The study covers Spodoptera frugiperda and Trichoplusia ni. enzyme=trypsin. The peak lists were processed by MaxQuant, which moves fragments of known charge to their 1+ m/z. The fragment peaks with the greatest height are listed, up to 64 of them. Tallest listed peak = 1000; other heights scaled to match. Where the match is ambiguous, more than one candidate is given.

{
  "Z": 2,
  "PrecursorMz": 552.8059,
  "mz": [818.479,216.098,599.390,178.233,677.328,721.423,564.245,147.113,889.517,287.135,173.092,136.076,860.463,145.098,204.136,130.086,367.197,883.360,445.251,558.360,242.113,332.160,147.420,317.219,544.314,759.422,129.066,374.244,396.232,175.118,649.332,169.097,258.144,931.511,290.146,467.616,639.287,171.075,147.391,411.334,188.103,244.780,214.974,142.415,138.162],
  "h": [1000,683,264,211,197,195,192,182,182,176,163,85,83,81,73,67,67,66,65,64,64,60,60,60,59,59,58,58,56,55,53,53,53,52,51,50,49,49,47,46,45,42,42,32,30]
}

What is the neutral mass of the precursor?
Mass (neutral) 1103.597 Da, computed as (m/z − 1.00728) × 2.

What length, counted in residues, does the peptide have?
Residues: 10.

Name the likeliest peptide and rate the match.
TNAPYALVQK
P(correct): 99%
Other candidates: nothing close

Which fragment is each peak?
{"818.479": "y7+", "216.098": "b2+", "721.423": "y6+", "147.113": "y1+", "889.517": "y8+", "287.135": "b3+", "136.076": "Imm-Y", "130.086": "y1-NH3+", "558.360": "y5+", "332.160": "int. APY", "544.314": "int. PYALV", "169.097": "int. AP", "258.144": "y2-NH3+", "188.103": "a2+"}

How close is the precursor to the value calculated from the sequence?
Calc. m/z 552.8060, error -0.2 ppm.

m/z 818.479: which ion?
m/z 818.479 represents y7+, namely the last 7 residues (PYALVQK), charge 1+.